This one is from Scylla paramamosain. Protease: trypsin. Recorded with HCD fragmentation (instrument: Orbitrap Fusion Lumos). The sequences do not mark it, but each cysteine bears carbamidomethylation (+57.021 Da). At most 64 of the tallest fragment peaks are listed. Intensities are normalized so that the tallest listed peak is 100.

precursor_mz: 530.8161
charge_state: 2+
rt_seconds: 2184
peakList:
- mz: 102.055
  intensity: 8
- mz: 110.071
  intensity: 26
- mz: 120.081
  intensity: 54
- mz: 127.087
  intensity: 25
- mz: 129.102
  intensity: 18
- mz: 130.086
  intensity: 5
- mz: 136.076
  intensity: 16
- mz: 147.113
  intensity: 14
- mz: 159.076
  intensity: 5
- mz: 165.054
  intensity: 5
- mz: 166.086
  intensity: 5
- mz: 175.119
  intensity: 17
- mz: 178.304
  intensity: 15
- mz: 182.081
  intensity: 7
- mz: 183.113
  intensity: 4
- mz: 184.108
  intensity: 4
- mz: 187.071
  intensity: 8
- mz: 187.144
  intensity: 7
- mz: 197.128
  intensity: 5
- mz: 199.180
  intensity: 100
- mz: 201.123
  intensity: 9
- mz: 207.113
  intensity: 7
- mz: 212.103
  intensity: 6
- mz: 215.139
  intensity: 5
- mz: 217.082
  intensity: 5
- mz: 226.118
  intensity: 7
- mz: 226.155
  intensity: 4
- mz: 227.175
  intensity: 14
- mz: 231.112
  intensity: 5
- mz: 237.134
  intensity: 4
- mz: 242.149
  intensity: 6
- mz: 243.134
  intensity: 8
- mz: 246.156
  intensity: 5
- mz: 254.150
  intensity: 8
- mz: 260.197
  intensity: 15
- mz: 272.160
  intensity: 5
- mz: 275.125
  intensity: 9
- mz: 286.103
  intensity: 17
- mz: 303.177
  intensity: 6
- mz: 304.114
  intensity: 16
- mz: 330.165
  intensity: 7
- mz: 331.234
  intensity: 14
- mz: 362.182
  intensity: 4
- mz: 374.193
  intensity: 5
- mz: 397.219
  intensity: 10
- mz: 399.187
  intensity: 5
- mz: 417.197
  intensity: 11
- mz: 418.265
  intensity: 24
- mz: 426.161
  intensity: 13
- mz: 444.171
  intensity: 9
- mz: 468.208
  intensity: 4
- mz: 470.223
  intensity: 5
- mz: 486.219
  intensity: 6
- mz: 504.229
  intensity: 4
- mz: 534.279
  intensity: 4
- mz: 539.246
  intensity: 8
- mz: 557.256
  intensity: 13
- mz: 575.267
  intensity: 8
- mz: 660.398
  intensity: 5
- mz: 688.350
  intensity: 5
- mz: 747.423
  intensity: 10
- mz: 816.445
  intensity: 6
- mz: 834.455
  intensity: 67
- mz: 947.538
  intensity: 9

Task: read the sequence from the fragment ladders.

The precursor is at m/z 530.8161, its charge is 2+, and its neutral mass is 1059.618 Da.

y-ion series, C-terminus onward, starting at 19.018 (water plus a proton):
y1 147.113: +128.095 = K
y2 260.197: +113.084 = L/I
y3 331.234: +71.037 = A
y4 418.265: +87.031 = S
y6 660.398: +242.133 = a mass that would fit E + L/I, or K + N
y7 747.423: +87.025 = S
y8 834.455: +87.032 = S
y9 947.538: +113.083 = L/I
Remainder from the last y ion to MH+: 113.09 = L/I

That gives LLSS<gap 242.133>SALK; these steps do not settle the rest. Any L could be I.

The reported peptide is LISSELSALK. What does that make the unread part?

EL weighs 242.127, for the gap of 242.133.
Peptide mass: 1059.618 Da (calculated).

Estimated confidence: firm
Fragment matches: y1 at 147.113 | y2 at 260.197 | y3 at 331.234 | y4 at 418.265 | y6 at 660.398 | y7 at 747.423 | y8 at 834.455 | y9 at 947.538 | b2 at 227.175 | y1-H2O at 129.102 | y1-NH3 at 130.086 | y8-H2O at 816.445 | a2 at 199.180 | int LSA-H2O at 254.150 | int LSA at 272.160 | int SSE-H2O at 286.103 | int SSE at 304.114 | int SEL at 330.165 | int ISSE at 417.197 | imm E at 102.055